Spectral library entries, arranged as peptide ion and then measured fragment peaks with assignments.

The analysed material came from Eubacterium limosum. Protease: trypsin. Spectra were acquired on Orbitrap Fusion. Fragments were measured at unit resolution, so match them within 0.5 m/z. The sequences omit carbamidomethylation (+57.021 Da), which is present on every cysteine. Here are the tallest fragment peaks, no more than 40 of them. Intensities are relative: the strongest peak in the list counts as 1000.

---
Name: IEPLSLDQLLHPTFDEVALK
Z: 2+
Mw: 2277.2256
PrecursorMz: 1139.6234
mz_array: [526.37,559.25,853.69,879.57,889.11,913.71,991.54,1010.27,1011.16,1017.57,1018.76,1019.50,1020.50,1021.40,1104.65,1121.65,1122.62,1123.70,1130.77,1156.53,1157.47,1158.40,1231.63,1240.12,1240.86,1241.67,1242.44,1259.69,1260.69,1261.72,1269.54,1270.56,1382.68,1493.81,1510.76,1625.79,1626.76,1719.90,1720.90,1948.94]
intensity_array: [74,92,68,68,75,106,77,343,82,86,855,1000,344,80,91,69,163,87,64,315,182,75,95,228,68,60,99,553,241,76,165,110,75,65,68,84,67,133,77,68]
annotation: [null,"y5",null,"b8-NH3",null,"y16²⁺","b9-H2O","b18²⁺",null,null,"y18²⁺","y9","y9 13C",null,"b10-H2O",null,"b10","b10 13C","precursor-H2O²⁺","y10","y10 13C",null,"a11",null,null,null,null,"b11","b11 13C",null,"y11","y11 13C","y12","y13-NH3","y13","y14","y14 13C","b15",null,null]
Chance of being right: 0.99

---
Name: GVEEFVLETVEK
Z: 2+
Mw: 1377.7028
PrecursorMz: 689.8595
mz_array: [276.22,375.14,415.17,476.24,477.27,562.18,599.92,605.32,606.32,611.94,615.41,655.14,661.26,662.20,668.19,671.59,672.41,680.71,681.34,683.38,718.32,719.40,774.32,775.31,817.48,818.58,903.38,904.44,964.53,965.47,1004.51,1005.43,1085.48,1086.54,1093.62,1094.55,1103.57,1222.57,1232.48,1233.50]
intensity_array: [136,268,130,1000,204,341,99,779,147,379,135,311,442,245,91,121,89,748,354,132,785,210,654,208,587,214,821,193,312,158,329,163,262,136,206,88,103,88,213,152]
annotation: ["y2","y3","b4","y4","y4 13C","b5",null,"y5","y5 13C","y10²⁺",null,null,"b6","b6 13C",null,null,null,"precursor-H2O²⁺",null,null,"y6","y6 13C","b7","b7 13C","y7","y7 13C","b8","b8 13C","y8","y8 13C","b9","b9 13C","b10-H2O","b10-H2O 13C","y9","y9 13C","b10","y10","b11","b11 13C"]
Chance of being right: 0.99

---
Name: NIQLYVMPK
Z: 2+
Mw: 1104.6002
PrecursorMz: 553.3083
mz_array: [200.18,228.01,244.11,356.27,375.17,469.24,474.21,483.45,486.65,496.21,500.09,500.97,517.89,518.72,521.94,522.85,526.40,527.01,531.23,532.14,535.03,535.75,542.21,544.03,544.68,545.29,547.16,602.14,621.45,637.23,651.49,656.02,661.25,665.30,720.28,731.36,750.34,862.57,878.51,879.43]
intensity_array: [203,224,175,192,400,130,133,253,131,148,295,363,726,527,140,146,568,653,224,283,348,162,238,355,289,122,175,142,129,295,262,153,127,145,135,348,261,188,1000,336]
annotation: ["a2","b2","y2","b3","y3","b4","y4",null,null,"y8²⁺",null,null,null,null,null,null,null,null,null,null,null,null,null,"precursor-H2O²⁺",null,null,null,null,null,"y5",null,null,null,null,null,"b6","y6","b7","y7","y7 13C"]
Chance of being right: 0.99